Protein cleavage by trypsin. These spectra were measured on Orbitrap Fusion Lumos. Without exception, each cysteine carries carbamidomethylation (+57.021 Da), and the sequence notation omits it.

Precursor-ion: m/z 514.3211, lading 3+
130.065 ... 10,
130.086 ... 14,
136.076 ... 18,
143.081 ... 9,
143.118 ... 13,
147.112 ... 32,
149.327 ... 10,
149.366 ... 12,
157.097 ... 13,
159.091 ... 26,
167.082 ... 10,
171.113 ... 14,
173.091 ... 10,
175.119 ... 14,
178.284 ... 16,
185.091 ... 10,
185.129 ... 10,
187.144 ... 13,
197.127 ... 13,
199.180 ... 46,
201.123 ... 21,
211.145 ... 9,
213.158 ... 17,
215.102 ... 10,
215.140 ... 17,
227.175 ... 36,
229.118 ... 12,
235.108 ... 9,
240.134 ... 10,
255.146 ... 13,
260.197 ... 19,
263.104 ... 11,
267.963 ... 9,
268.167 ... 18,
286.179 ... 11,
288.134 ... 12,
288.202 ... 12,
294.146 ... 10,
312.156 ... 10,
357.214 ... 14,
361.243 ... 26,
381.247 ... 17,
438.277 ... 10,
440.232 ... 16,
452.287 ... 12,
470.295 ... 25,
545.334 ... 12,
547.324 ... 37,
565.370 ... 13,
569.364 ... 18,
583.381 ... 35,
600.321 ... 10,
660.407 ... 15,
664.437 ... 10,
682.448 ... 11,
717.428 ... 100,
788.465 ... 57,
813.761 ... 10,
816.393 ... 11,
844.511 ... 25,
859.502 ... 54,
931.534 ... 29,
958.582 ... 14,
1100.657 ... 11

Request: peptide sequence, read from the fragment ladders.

The precursor at m/z 514.3211, charge 3+, has a neutral mass of 1539.941 Da.

In the y series, reading runs from the C-terminus and begins at water plus a proton (19.018):
y1 147.112: +128.094 = K
y2 260.197: +113.085 = L/I
y3 361.243: +101.046 = T
y4 547.324: +186.081 = W
y5 660.407: +113.083 = L/I
y6 717.428: +57.021 = G
y7 788.465: +71.037 = A
y8 859.502: +71.037 = A
From the final y ion to the whole peptide (MH+): 681.45 = residues not identified by this step

In the b series, reading runs from the N-terminus and begins at a proton (1.007):
b2 227.175: +226.168 = tentatively L/I + L/I
b? 583.381: +356.206 = residues not identified by this step
b? 682.448: +99.067 = V

Reading, N- to C-terminus: {226.168}{356.206}VAAGLWTLK (unresolved stretches are given as masses). Leu and Ile weigh the same, so both are written L.

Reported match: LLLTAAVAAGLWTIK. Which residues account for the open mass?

- LL: calculated 226.168, observed 226.168
- LTAA: calculated 356.206, observed 356.206
Its calculated mass is 1539.939 Da, and the precursor gives 1539.941.

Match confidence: firm
Annotated peaks: 147.11 y1+ | 260.20 y2+ | 361.24 y3+ | 547.32 y4+ | 660.41 y5+ | 717.43 y6+ | 788.47 y7+ | 859.50 y8+ | 227.18 b2+ | 583.38 b6+ | 682.45 b7+ | 130.09 y1-NH3+ | 565.37 b6-H2O+ | 664.44 b7-H2O+ | 199.18 a2+ | 143.08 internal AA | 143.12 internal AV-CO | 171.11 internal AV | 173.09 internal TA | 187.14 internal LT-CO | 197.13 internal LT-H2O | 215.14 internal LT | 288.13 internal WT | 357.21 internal LTAA | 159.09 Imm-W